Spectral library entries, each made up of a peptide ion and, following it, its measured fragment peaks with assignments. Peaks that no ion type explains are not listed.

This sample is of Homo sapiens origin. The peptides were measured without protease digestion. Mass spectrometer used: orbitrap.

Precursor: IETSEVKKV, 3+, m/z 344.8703
72.0819 22 imm. V
74.0611 9 imm. T
84.0455 4 imm. E-H2O
84.0819 30 imm. K-NH3
86.0971 100 imm. L/I
102.0555 9 imm. E
118.0871 6 y1
161.0922 3 int(TS-CO)
171.0768 1 int(TS-H2O)
189.0877 4 int(TS)
199.0710 3 int(SE-H2O)
203.1026 4 int(ET-CO)
213.0874 4 int(ET-H2O)
215.1399 9 a2
217.0823 5 int(SE)
228.1704 4 y2-H2O
231.0963 2 int(ET)
237.1757 1 y4^2
243.1332 4 b2
246.1824 8 y2
257.1971 4 int(KK)
292.6921 1 y5-H2O^2
316.1519 1 int(SEV)
356.2673 1 y3-H2O
374.2769 7 y3
460.2589 3 y8^2
473.3455 3 y4
602.3878 4 y5
689.4207 8 y6
790.4701 12 y7
901.5005 25 y8-H2O
Match confidence: 99%